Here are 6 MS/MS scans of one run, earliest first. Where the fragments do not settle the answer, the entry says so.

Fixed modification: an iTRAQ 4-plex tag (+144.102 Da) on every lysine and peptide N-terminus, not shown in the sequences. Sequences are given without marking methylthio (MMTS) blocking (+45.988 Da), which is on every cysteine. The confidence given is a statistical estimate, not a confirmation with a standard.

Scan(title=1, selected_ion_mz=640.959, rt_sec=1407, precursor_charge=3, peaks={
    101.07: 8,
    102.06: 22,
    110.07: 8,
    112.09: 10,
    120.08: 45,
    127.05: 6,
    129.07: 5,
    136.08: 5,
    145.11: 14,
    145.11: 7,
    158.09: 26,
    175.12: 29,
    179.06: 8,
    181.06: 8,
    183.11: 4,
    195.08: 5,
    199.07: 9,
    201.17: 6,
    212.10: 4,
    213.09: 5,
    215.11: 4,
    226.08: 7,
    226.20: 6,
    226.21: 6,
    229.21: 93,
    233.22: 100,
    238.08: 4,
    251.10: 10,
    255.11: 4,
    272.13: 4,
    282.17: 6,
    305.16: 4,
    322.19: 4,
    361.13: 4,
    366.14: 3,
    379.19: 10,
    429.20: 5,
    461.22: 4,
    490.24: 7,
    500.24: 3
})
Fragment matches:
175.12: y1
158.09: y1-NH3
102.06: imm(E)
145.11: tag ion
112.09: imm(R-NH3)
110.07: imm(H)
101.07: imm(Q)
282.17: b1
429.20: b2
215.11: b2^2+
272.13: y2-NH3
500.24: b3
Candidate: HM(ox)ALDM(ox)GNEIDTQNR - probable

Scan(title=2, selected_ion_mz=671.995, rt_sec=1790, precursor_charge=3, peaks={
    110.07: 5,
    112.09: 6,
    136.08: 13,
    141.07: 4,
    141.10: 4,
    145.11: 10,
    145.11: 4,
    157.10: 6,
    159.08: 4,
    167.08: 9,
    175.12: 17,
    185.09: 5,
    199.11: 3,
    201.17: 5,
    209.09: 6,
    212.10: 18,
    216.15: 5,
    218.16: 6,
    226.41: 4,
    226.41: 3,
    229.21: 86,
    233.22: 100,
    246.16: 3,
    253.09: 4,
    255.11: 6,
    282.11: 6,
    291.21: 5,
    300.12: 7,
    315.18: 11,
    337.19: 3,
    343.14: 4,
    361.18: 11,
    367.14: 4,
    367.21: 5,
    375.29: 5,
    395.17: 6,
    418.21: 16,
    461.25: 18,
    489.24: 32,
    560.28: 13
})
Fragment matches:
489.24: b4
461.25: a4
175.12: y1
418.21: b3
560.28: b5
361.18: b2
145.11: tag ion
300.12: PSD internal
112.09: imm(R-NH3)
218.16: a1
282.11: PSD-H2O internal
246.16: b1
Candidate: TDGAAPNVAPSDVGGGGGTNR - probable

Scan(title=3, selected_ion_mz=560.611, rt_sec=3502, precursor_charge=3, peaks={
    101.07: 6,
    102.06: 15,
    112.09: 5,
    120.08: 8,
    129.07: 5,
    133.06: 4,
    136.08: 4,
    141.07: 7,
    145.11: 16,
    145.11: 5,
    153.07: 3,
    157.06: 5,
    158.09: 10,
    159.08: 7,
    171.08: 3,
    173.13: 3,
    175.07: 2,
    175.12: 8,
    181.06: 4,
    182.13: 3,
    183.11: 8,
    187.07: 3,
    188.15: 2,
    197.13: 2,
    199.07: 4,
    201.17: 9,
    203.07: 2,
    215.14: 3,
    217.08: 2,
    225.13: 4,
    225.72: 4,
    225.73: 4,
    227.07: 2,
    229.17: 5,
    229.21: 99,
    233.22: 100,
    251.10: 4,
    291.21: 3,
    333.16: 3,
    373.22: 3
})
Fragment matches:
145.11: tag ion
102.06: imm(E)
158.09: y1-NH3
175.12: y1
101.07: imm(Q)
112.09: imm(R-NH3)
373.22: b2
Candidate: IDESSLTGESDQVR - possible

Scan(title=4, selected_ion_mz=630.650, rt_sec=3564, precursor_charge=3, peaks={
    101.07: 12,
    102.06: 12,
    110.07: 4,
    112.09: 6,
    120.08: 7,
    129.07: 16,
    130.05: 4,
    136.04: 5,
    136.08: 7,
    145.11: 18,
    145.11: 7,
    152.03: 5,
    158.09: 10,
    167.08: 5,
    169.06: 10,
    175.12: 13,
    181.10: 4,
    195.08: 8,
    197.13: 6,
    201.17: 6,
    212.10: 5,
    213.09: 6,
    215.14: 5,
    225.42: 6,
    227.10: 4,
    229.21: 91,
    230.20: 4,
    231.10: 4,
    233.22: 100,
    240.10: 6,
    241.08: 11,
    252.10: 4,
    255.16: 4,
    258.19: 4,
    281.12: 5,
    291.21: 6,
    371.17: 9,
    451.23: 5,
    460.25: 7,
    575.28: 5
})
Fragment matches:
145.11: tag ion
175.12: y1
102.06: imm(E)
101.07: imm(Q)
158.09: y1-NH3
460.25: b3
112.09: imm(R-NH3)
575.28: b4
258.19: b1
230.20: a1
Candidate: LSDDNTIGQEEIQQR - probable

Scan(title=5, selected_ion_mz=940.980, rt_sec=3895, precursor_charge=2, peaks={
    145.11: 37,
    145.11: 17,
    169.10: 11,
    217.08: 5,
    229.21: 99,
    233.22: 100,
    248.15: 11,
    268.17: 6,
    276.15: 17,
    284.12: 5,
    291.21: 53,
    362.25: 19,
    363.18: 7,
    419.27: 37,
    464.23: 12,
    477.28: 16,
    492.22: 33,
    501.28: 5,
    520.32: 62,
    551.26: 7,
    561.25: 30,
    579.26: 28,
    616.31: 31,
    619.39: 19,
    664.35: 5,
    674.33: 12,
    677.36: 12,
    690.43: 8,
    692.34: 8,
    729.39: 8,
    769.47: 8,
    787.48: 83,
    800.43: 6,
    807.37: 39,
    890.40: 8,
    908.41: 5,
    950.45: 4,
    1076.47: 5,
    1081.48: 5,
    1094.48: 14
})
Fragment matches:
787.48: y7
520.32: y4
291.21: y1
807.37: b6
145.11: tag ion
419.27: y3
492.22: b3
561.25: b4-H2O
579.26: b4
362.25: y2
619.39: y5
276.15: b1
1094.48: b9
674.33: b5-H2O
464.23: a3
248.15: a1
169.10: PA internal
692.34: b5
890.40: b7-H2O
769.47: y7-H2O
690.43: y6
551.26: a4
363.18: b2
268.17: PAV internal
1076.47: b9-H2O
284.12: ADP internal
664.35: a5
908.41: b7
217.08: SE internal
Candidate: MSESLDTADPAVTGAK - confident

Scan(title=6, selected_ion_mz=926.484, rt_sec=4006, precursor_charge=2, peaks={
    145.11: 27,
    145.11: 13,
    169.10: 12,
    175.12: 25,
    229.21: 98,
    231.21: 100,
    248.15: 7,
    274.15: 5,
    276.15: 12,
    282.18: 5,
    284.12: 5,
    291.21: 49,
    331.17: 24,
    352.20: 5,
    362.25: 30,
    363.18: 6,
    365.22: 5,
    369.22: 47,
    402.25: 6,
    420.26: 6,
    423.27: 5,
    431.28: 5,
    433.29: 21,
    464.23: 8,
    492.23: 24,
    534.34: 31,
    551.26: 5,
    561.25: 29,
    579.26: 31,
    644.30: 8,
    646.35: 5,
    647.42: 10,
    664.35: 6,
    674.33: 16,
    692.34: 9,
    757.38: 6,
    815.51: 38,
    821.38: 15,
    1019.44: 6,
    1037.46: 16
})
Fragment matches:
291.21: y1
815.51: y7
534.34: y4
579.26: b4
362.25: y2
561.25: b4-H2O
145.11: tag ion
492.23: b3
433.29: y3
1037.46: b8
674.33: b5-H2O
821.38: b6
169.10: PA internal
276.15: b1
647.42: y5
692.34: b5
464.23: a3
248.15: a1
363.18: b2
664.35: a5
1019.44: b8-H2O
284.12: DPA internal
282.18: PAI internal
551.26: a4
Candidate: MSESLETDPAITAAK - confident

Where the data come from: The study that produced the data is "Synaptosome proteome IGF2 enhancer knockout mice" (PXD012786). Sample from Mus musculus. Striatal synaptosomes isolated by sucrose gradient, run briefly into SDS-PAGE, in-gel trypsin digestion, iTRAQ 4-plex labelling, high-pH reverse-phase fractionation (8 fractions), nano-LC-MS/MS on Q Exactive HF-X, data-dependent acquisition. enzyme=trypsin.